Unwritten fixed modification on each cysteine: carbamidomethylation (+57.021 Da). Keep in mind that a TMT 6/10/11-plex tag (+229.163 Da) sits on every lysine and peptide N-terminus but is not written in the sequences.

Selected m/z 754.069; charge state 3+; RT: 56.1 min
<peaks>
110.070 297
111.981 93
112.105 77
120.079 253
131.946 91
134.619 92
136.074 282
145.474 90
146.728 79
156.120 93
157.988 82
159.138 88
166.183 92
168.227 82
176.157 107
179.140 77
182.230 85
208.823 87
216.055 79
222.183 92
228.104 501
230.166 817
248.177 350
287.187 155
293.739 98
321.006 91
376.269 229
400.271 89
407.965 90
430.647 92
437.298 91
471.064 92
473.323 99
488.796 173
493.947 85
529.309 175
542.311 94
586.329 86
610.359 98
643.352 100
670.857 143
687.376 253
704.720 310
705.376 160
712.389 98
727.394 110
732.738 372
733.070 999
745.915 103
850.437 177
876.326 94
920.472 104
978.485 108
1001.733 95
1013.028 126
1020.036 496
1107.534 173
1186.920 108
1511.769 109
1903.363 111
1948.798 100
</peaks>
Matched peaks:
  376.269 y1 +K
  287.187 b1 +G
  400.271 b2 +I
  529.309 b3 +E
  586.329 b4 +G
  687.376 b5 +T
  850.437 b6 +Y
  978.485 b7 +Q
  1107.534 b8 +E
  732.738 precursor-CH4SO^3
  136.074 imm(Y)
  230.166 tag ion
Possible sequences: {"GIEGTYQELCM[+15.9949]KK": "almost certain"}
Formula: C90[13C]12H169N20[15N]3O29S2 | Calculated mass: 2259.2212 Da | Share of listed intensity explained: 28% | Backbone bonds with an ion: 9 of 12 | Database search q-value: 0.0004 | Protein's organism: Mus musculus | Precursor neutral mass: 2259.185 Da | Residues whose order the peaks leave open: L9-K12

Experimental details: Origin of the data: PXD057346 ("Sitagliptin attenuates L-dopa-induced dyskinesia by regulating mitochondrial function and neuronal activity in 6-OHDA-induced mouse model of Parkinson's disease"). The sample under study is from Mus musculus. Recorded for this sample: run type: fraction series; material: striatum; mixed conditions: vehicle + L-dopa and sitagliptin + L-dopa; fraction: fraction 07. Proteins were proteolysed with trypsin. Instrument: Orbitrap Exploris 240; fragmentation: HCD.